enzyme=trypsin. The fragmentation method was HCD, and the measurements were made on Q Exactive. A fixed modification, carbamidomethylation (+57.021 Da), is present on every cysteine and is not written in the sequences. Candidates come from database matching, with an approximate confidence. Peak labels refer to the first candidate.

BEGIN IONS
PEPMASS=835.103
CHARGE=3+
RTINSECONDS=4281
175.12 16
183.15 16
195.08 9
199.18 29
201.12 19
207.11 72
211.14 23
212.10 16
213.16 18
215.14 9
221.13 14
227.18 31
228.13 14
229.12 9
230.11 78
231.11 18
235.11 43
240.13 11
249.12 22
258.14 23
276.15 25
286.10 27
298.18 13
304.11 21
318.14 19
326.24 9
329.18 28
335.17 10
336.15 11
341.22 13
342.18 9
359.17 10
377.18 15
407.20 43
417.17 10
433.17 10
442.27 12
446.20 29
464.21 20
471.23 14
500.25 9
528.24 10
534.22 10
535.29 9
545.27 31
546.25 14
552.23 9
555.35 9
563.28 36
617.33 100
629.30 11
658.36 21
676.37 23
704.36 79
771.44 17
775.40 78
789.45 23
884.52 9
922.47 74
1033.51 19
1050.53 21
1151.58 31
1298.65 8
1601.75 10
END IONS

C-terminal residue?
Lysine (K)

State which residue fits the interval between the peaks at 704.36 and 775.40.
The gap comes to 71.04. The residue that fits is alanine (A), residue mass 71.04.

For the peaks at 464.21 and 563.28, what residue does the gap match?
The interval measures 99.07 and matches valine (V), residue mass 99.07.

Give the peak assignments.
* 276.15 = y2
* 407.20 = y3
* 617.33 = y5
* 704.36 = y6
* 775.40 = y7
* 922.47 = y8
* 1050.53 = y9
* 1151.58 = y10
* 1298.65 = y11
* 1601.75 = y14
* 235.11 = b2
* 336.15 = b3
* 464.21 = b4
* 563.28 = b5
* 676.37 = b6
* 789.45 = b7
* 258.14 = y2-H2O
* 1033.51 = y9-NH3
* 318.14 = b3-H2O
* 446.20 = b4-H2O
* 545.27 = b5-H2O
* 546.25 = b5-NH3
* 658.36 = b6-H2O
* 771.44 = b7-H2O
* 884.52 = b8-H2O
* 207.11 = a2
* 535.29 = a5
* 183.15 = internal PL-CO
* 199.18 = internal IL-CO
* 201.12 = internal IS
* 211.14 = internal PL
* 212.10 = internal TQ-H2O
* 213.16 = internal VI
* 221.13 = internal FT-CO
* 227.18 = internal IL
* 228.13 = internal QV
* 230.11 = internal TQ
* 231.11 = internal FT-H2O
* 249.12 = internal FT
* 286.10 = internal SDT-H2O
* 298.18 = internal SPL
* 304.11 = internal SDT
* 326.24 = internal VIL
* 329.18 = internal TQV
* 341.22 = internal QVI
* 342.18 = internal PLM
* 359.17 = internal FTQ-H2O
* 377.18 = internal FTQ
* 442.27 = internal TQVI
* 471.23 = internal PLME

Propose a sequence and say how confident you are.
SFTQVILISDTFTQFASPLMEK, probability 99%

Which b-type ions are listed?
b2, b3, b4, b5, b6 and b7.

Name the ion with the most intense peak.
The ion y5 accounts for m/z 617.33: the last 5 residues (PLMEK), charge 1+.

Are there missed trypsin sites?
No, none.